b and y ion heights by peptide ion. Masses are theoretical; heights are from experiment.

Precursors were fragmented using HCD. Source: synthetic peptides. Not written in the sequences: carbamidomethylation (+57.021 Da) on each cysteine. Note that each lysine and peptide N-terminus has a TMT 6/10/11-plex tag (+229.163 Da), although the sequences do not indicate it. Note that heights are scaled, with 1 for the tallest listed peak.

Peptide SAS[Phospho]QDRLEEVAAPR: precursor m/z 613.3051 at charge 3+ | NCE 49
[175.1190,1.000] [y1] [272.1717,0.370] [y2] [317.2022,0.350] [b1] [414.2459,0.260] [y4] [513.3143,0.220] [y5]
[388.2393,0.200] [b2] [642.3569,0.160] [y6] [343.2088,0.130] [y3] [771.3995,0.130] [y7] [884.4836,0.090] [y8]
[520.7960,0.070] [y9^2] [1283.6703,0.030] [y11]

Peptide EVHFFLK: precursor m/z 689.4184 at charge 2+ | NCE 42
[359.2128,1.000] [b1] [376.2757,0.740] [y1] [458.2812,0.620] [b2] [595.3401,0.400] [b3] [636.4282,0.280] [y3]
[489.3598,0.220] [y2] [742.4086,0.160] [b4] [783.4966,0.150] [y4] [889.4769,0.070] [b5] [920.5555,0.040] [y5]
[1002.5610,0.030] [b6] [1019.6240,0.020] [y6]

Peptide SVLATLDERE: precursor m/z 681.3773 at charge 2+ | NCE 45
[433.2041,1.000] [y3] [304.1616,0.860] [y2] [416.2707,0.370] [b2] [529.3547,0.350] [b3] [317.2022,0.320] [b1]
[600.3918,0.240] [b4] [148.0604,0.160] [y1] [701.4395,0.140] [b5] [548.2311,0.100] [y4] [929.5505,0.060] [b7]

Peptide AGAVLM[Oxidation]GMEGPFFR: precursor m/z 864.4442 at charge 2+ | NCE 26
[623.3300,1.000] [y5] [1105.5583,0.710] [b9] [528.3343,0.380] [b4] [301.2073,0.350] [b1] [641.4184,0.330] [b5]
[175.1190,0.320] [y1] [788.4538,0.280] [b6] [429.2659,0.270] [b3] [940.4346,0.260] [y8] [1200.5540,0.250] [y10]
[1427.6810,0.210] [y13] [1162.5798,0.150] [b10] [1087.4700,0.140] [y9] [1553.7694,0.140] [b13] [566.3085,0.120] [y4]
[358.2288,0.110] [b2] [976.5157,0.100] [b8] [845.4752,0.080] [b7] [1299.6224,0.080] [y11]

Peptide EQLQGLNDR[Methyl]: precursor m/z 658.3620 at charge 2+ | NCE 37
[189.1346,1.000] [y1] [487.2714,0.440] [b2] [359.2128,0.360] [b1] [600.3555,0.280] [b3] [785.4355,0.280] [b5]
[728.4140,0.260] [b4] [1127.5895,0.230] [b8] [957.5112,0.180] [y8] [588.3100,0.160] [y5] [716.3686,0.130] [y6]
[829.4526,0.130] [y7] [898.5195,0.130] [b6] [1012.5625,0.070] [b7] [304.1616,0.050] [y2] [418.2045,0.050] [y3]
[531.2885,0.030] [y4]